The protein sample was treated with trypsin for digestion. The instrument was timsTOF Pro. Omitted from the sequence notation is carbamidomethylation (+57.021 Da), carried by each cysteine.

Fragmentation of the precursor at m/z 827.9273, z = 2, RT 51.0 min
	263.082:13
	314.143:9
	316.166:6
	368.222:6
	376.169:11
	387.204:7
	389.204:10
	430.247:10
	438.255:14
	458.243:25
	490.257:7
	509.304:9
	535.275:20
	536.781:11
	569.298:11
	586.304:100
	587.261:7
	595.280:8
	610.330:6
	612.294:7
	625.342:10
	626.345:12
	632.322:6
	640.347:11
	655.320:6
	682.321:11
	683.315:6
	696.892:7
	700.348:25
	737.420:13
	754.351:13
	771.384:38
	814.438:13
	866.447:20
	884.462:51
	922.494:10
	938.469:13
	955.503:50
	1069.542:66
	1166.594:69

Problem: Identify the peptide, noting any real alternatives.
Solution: ALMAAQNAIANPLLDE
How sure: 0.99
Runners-up: none found

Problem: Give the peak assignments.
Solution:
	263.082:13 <y2>
	314.143:9 <internal-AQN>
	316.166:6 <b3>
	368.222:6 <n/a>
	376.169:11 <y3>
	387.204:7 <b4>
	389.204:10 <n/a>
	430.247:10 <a5>
	438.255:14 <n/a>
	458.243:25 <b5>
	490.257:7 <n/a>
	509.304:9 <n/a>
	535.275:20 <n/a>
	536.781:11 <n/a>
	569.298:11 <n/a>
	586.304:100 <b6>
	587.261:7 <n/a>
	595.280:8 <n/a>
	610.330:6 <n/a>
	612.294:7 <n/a>
	625.342:10 <n/a>
	626.345:12 <n/a>
	632.322:6 <n/a>
	640.347:11 <n/a>
	655.320:6 <n/a>
	682.321:11 <b7-H2O>
	683.315:6 <b7-NH3>
	696.892:7 <n/a>
	700.348:25 <b7>
	737.420:13 <n/a>
	754.351:13 <b8-NH3>
	771.384:38 <b8>
	814.438:13 <n/a>
	866.447:20 <b9-H2O>
	884.462:51 <b9>
	922.494:10 <n/a>
	938.469:13 <b10-NH3>
	955.503:50 <b10>
	1069.542:66 <b11>
	1166.594:69 <b12>

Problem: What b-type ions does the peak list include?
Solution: b3, b4, b5, b6, b7, b8, b9, b10, b11 and b12.

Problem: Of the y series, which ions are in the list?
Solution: y2 and y3.

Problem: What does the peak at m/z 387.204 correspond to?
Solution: Ion: b4. m/z: 387.204. Corresponds to the first 4 residues (ALMA), charge 1+.